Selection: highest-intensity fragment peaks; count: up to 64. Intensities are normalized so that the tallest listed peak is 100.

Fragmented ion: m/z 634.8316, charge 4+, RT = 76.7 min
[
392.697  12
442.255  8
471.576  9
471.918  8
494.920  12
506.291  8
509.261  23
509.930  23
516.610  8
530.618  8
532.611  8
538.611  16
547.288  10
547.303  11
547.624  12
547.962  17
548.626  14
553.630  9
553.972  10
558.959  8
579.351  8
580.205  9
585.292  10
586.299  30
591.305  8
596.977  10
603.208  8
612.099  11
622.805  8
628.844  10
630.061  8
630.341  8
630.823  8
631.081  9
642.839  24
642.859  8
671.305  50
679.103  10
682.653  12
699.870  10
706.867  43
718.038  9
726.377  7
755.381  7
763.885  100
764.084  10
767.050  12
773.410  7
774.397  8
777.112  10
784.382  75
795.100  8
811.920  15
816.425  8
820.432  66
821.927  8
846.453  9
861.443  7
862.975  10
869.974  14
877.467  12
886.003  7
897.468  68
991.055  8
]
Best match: not identified

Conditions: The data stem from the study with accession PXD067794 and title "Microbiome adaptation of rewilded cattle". The material is from Bos taurus. Experimental condition: material: feces; setting: rewilded free-ranging herd, forest and coastal foraging; extract: microbial cell protein, in-gel tryptic digest. Cleavage enzyme: trypsin. Instrument for these spectra: timsTOF Pro.